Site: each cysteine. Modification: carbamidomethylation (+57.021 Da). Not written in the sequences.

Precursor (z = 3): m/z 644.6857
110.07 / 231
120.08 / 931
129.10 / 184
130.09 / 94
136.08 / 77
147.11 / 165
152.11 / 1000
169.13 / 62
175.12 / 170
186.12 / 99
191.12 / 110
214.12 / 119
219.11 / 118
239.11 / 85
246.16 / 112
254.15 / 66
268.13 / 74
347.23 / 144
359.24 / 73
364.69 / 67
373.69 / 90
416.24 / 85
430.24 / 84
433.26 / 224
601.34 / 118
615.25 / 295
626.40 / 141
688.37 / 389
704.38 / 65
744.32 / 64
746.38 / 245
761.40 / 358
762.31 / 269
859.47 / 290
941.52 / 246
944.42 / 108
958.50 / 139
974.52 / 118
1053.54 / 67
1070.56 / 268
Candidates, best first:
- VK(+68.03)HPSEIVNVGDEITVK [0.99]
Mods: crotonylation on K2
Elemental formula: C86H142N22O28
Calculated monoisotopic mass: 1931.0364 Da
Cleavages seen: 8 of 16
Protein: Small ribosomal subunit protein bS1 (rpsA, P0AG69)
Measured neutral mass: 1931.035 Da
Order taken from the database: V1-H3, P4-E6, N9-V10, D12-I14, T15-V16
Interpreted peaks: 110.07 (imm H), 129.10 (y1-H2O), 130.09 (y1-NH3), 147.11 (y1), 347.23 (y3), 364.69 (b6-H2O 2+), 373.69 (b6 2+), 430.24 (b7 2+), 433.26 (b3), 704.38 (y6), 746.38 (b6), 761.40 (y7), 859.47 (b7), 941.52 (b8-NH3), 974.52 (y9)

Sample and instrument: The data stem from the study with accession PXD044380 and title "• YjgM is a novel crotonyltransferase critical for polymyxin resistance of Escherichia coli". Organism: Escherichia coli. Recorded for this sample: material: whole-cell protein; genotype: wild type; extract: crotonyl-lysine peptide enrichment. Enzyme: trypsin. Recorded with HCD fragmentation (instrument: Q Exactive).